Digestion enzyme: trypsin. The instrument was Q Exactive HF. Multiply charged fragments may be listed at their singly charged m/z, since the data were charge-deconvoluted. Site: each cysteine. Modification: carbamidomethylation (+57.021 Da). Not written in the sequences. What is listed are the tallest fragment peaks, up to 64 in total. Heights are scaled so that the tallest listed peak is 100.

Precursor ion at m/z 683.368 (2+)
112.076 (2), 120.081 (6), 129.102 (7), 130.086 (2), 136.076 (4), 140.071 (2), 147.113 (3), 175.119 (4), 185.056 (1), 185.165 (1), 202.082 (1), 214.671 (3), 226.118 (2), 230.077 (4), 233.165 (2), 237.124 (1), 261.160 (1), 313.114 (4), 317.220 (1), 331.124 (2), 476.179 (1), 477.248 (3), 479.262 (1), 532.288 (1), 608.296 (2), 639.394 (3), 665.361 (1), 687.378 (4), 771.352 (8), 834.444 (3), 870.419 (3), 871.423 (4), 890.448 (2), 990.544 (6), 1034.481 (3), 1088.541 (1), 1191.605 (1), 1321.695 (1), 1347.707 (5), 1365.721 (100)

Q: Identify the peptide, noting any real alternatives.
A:
#1 FLDRFPNITSR (near certain, 99%)

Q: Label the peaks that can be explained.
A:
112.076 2 unassigned
120.081 6 imm F
129.102 7 unassigned
130.086 2 unassigned
136.076 4 unassigned
140.071 2 unassigned
147.113 3 unassigned
175.119 4 y1
185.056 1 unassigned
185.165 1 unassigned
202.082 1 unassigned
214.671 3 unassigned
226.118 2 unassigned
230.077 4 unassigned
233.165 2 a2
237.124 1 unassigned
261.160 1 b2
313.114 4 unassigned
317.220 1 unassigned
331.124 2 unassigned
476.179 1 unassigned
477.248 3 unassigned
479.262 1 unassigned
532.288 1 b4
608.296 2 unassigned
639.394 3 unassigned
665.361 1 unassigned
687.378 4 y6
771.352 8 unassigned
834.444 3 y7
870.419 3 unassigned
871.423 4 unassigned
890.448 2 b7
990.544 6 y8
1034.481 3 unassigned
1088.541 1 y9-NH3
1191.605 1 b10
1321.695 1 unassigned
1347.707 5 unassigned
1365.721 100 p